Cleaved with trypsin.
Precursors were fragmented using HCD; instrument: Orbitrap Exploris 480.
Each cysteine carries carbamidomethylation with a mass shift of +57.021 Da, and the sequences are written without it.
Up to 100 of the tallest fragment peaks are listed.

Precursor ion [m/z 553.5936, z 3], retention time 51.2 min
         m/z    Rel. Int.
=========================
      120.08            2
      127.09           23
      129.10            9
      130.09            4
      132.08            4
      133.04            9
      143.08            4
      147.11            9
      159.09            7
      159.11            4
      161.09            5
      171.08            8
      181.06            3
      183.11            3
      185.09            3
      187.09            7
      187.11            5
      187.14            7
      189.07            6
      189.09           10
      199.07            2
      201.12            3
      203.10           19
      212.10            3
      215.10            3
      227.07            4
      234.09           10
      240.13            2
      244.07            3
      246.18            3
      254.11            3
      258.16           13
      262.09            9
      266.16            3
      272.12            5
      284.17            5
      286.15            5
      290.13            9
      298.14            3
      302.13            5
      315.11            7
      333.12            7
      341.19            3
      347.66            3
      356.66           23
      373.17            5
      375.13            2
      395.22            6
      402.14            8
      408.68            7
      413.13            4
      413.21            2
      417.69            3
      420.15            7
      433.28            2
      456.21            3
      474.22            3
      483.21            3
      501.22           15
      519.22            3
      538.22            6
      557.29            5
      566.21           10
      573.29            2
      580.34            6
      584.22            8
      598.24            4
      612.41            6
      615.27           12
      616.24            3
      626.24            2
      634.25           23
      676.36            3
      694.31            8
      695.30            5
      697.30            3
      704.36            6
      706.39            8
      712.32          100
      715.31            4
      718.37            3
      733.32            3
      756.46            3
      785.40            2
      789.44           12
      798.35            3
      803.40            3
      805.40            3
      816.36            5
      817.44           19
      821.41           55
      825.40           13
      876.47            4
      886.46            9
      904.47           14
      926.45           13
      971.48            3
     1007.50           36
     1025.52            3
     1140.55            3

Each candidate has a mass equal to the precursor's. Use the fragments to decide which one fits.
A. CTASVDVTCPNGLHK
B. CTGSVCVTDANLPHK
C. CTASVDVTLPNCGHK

Answer: C
Matched ions (b and y): 13 for A, 3 for B and 17 for C.

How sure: high
Explained peaks:
| m/z | ion |
|---|---|
| 129.10 | y1-H2O |
| 130.09 | y1-NH3 |
| 133.04 | a1 |
| 147.11 | y1 |
| 159.11 | SV-CO internal |
| 183.11 | VT-H2O internal |
| 187.11 | SV internal |
| 201.12 | VT internal |
| 212.10 | PN internal |
| 215.10 | VD internal |
| 234.09 | a2 |
| 244.07 | b2-H2O |
| 262.09 | b2 |
| 266.16 | y2-H2O |
| 284.17 | y2 |
| 302.13 | SVD internal |
| 315.11 | b3-H2O |
| 333.12 | b3 |
| 341.19 | y3 |
| 356.66 | y6++ |
| 373.17 | ASVD internal |
| 402.14 | b4-H2O |
| 413.21 | y7++ |
| 420.15 | b4 |
| 483.21 | y4-H2O |
| 519.22 | b5 |
| 566.21 | PNCGH internal |
| 598.24 | y5-NH3 |
| 615.27 | y5 |
| 616.24 | b6-H2O |
| 634.25 | b6 |
| 712.32 | y6 |
| 715.31 | b7-H2O |
| 733.32 | b7 |
| 816.36 | b8-H2O |
| 825.40 | y7 |
| 926.45 | y8 |
| 1025.52 | y9 |
| 1140.55 | y10 |